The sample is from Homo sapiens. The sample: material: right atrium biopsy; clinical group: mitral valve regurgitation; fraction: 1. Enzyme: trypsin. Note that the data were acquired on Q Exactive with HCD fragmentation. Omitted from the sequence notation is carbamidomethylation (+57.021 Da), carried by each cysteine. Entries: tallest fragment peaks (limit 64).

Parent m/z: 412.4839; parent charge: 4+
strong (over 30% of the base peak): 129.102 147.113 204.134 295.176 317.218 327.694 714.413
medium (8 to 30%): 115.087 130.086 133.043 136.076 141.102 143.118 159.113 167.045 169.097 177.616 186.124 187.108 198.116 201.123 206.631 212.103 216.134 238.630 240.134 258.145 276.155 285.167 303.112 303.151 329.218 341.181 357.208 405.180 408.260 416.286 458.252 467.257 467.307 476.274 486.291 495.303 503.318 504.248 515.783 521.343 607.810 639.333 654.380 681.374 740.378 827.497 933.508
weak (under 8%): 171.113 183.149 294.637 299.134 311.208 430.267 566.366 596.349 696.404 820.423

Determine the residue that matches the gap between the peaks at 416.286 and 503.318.
The spacing of 87.032 matches serine (S), whose residue mass is 87.032.

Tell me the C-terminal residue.
Lysine, symbol K.

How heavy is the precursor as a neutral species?
1645.906 Da, from (m/z − 1.00728) × 4.

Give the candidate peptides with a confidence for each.
KEM[Oxidation]VTSKLPNSVLGK [very strong]

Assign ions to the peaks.
y1-H2O = 129.102, y3 = 317.218, y2 = 204.134, y1 = 147.113, y7 = 714.413, y1-NH3 = 130.086, y5-NH3 = 486.291, b4 = 504.248, int(LG-CO) = 143.118, b3 = 405.180, y2-H2O = 186.124, y3^2+ = 159.113, int(PN) = 212.103, int(SK) = 216.134, b8^2+ = 467.257, y5 = 503.318, b8-H2O^2+ = 458.252, b2 = 258.145, y8 = 827.497, b2-H2O = 240.134, int(VT) = 201.123, y4 = 416.286, b8 = 933.508, int(SKL) = 329.218, b3-CH4SO = 341.181, b5^2+ = 303.151, y2-NH3 = 187.108, b9^2+ = 515.783, b11-NH3^2+ = 607.810, int(PNS) = 299.134, int(SKL-H2O) = 311.208, y7-H2O = 696.404, int(TSKL) = 430.267, b7 = 820.423, b5-NH3^2+ = 294.637, int(LG) = 171.113

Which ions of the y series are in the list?
y1, y2, y3, y4, y5, y7 and y8.

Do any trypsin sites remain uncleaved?
Missed cleavages: 2; C-terminal to K1 and K7.

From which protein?
EH domain-containing protein 4 (EHD4, Q9H223), residues 472 to 486.